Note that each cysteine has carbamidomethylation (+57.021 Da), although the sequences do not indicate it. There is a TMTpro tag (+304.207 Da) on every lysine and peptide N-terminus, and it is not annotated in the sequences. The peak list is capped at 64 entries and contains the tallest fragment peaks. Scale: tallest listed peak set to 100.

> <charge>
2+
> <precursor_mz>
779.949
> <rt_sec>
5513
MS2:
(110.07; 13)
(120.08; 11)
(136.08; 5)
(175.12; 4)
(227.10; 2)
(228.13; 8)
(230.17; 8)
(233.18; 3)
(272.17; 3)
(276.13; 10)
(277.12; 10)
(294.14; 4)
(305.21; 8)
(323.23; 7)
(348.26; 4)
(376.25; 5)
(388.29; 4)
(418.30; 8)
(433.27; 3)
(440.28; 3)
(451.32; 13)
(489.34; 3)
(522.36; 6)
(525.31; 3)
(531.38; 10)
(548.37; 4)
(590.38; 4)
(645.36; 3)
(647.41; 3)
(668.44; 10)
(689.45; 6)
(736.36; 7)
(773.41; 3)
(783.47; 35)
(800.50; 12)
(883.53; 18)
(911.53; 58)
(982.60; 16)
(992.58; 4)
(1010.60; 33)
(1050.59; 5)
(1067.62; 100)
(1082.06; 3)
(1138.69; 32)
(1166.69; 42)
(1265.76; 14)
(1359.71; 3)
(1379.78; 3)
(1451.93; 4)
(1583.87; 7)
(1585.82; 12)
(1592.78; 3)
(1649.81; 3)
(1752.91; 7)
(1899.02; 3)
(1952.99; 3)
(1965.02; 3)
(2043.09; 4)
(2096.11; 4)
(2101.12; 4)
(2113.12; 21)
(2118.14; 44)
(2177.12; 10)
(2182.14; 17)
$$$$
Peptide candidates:
1) LLHDQVGVVQF, firm, 99%
Modified residues: only the fixed ones | Explained intensity: 62% | Cleavages seen: 9 of 10 | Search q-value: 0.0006 | Taxon: Rattus norvegicus | Observed mass: 1557.883 Da | Termini: one end was not made by the enzyme | Order taken from the database: Q10-F11
Peak labels:
110.07: immonium H
120.08: immonium F
228.13: int QV
276.13: y2-H2O
277.12: y2-NH3
294.14: y2
305.21: tag ion
418.30: b1
525.31: b7-H2O 2+
531.38: b2
668.44: b3
783.47: b4
883.53: a5
911.53: b5
982.60: a6
992.58: b6-H2O
1010.60: b6
1050.59: b7-NH3
1067.62: b7
1138.69: a8
1166.69: b8
1265.76: b9

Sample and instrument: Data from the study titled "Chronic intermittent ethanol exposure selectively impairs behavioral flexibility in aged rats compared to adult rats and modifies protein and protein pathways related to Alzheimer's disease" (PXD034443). The sample is from Rattus norvegicus. Proteins were digested with trypsin. Spectra were acquired on Q Exactive HF.